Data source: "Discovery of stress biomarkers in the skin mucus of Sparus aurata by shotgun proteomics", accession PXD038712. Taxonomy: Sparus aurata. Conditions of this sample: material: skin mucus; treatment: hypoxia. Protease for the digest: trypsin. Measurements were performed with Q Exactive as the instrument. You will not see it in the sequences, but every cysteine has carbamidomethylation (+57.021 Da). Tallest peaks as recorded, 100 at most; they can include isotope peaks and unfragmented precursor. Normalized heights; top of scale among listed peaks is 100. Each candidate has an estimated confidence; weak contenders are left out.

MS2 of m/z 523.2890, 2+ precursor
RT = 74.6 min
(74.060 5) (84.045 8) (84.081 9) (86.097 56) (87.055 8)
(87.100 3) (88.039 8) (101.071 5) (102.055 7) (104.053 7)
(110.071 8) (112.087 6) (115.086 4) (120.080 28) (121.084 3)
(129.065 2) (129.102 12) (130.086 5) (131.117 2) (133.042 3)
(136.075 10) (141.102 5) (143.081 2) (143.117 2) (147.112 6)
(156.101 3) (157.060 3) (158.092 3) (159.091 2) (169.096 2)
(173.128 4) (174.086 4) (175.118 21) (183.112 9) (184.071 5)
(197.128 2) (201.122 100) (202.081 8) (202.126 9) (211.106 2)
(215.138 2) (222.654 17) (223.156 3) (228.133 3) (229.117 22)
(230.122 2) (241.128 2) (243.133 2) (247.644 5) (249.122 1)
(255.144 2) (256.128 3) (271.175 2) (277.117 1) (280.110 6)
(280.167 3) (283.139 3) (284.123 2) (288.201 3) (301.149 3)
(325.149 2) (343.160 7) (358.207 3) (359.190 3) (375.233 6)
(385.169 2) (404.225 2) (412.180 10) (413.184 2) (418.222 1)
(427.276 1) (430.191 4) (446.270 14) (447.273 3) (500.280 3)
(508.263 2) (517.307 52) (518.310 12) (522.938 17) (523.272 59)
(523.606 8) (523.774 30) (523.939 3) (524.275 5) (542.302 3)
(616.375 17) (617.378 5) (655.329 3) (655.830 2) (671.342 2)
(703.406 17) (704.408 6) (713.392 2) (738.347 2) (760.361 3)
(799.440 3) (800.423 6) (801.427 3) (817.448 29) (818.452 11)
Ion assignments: 175.118 y1 +R, 288.201 y2 +L, 375.233 y3 +S, 446.270 y4 +A, 517.307 y5 +A, 616.375 y6 +V, 703.406 y7 +S, 817.448 y8 +N, 229.117 b2 +DI, 343.160 b3 +N, 430.191 b4 +S, 158.092 y1-NH3, 271.175 y2-NH3, 358.207 y3-NH3, 500.280 y5-NH3, 799.440 y8-H2O, 800.423 y8-NH3, 211.106 b2-H2O, 325.149 b3-H2O, 412.180 b4-H2O, 88.039 a1, 201.122 a2, 115.086 int. AA-CO, 143.081 int. AA, 174.086 int. NS-CO, 184.071 int. NS-H2O, 202.081 int. NS, 228.133 int. IN, 283.139 int. NSV-H2O, 301.149 int. NSV, 86.097 immonium L/I, 87.055 immonium N, 112.087 immonium R-NH3, 87.100 immonium L/I iso1, 202.126 a2 iso1, 230.122 b2 iso1, 413.184 b4-H2O iso1, 447.273 y4 iso1, 518.310 y5 iso1, 617.378 y6 iso1, 704.408 y7 iso1, 801.427 y8-NH3 iso1, 818.452 y8 iso1
Match: DINSVAASLR, 0.90
Chemical formula: C43H76N14O16
Observed mass: 1044.563 Da